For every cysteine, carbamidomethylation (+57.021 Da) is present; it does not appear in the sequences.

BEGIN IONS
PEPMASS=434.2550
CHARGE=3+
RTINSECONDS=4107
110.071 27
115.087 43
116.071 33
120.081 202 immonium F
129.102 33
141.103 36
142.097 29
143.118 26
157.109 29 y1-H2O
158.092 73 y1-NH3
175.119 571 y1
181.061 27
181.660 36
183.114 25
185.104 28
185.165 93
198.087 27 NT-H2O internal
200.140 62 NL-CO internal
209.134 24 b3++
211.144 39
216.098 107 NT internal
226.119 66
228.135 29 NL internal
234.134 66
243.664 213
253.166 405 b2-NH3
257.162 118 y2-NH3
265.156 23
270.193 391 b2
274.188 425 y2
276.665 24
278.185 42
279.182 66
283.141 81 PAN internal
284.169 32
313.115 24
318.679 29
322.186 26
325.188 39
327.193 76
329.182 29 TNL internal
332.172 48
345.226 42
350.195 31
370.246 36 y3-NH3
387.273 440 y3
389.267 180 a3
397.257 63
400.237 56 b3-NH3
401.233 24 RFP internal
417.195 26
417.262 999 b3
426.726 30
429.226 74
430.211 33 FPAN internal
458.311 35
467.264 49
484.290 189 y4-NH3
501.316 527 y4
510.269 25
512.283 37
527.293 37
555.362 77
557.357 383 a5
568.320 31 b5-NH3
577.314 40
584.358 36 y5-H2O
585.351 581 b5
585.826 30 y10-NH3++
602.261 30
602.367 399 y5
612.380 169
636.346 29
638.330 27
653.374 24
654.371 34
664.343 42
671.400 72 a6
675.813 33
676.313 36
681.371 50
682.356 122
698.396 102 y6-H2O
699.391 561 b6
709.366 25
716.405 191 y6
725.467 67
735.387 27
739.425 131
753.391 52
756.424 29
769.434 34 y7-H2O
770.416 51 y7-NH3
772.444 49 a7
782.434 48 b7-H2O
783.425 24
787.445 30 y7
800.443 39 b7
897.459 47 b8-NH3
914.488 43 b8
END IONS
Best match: IRFPANTNLVR (almost certain)
Modifications: none | Chemical formula: C58H97N19O15 | Calculated monoisotopic mass: 1299.7412 Da | Precursor mass error: +1.5 ppm | Share of listed intensity explained: 74% | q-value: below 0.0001 | From protein: Long-chain-fatty-acid--AMP ligase FadD32 (fadD32, O53580) | Taxon: Mycobacterium tuberculosis

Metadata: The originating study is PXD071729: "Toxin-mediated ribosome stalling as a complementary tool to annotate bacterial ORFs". The material is from Mycobacterium tuberculosis H37Rv. Protease for the digest: trypsin. For these measurements the instrument was Orbitrap Eclipse.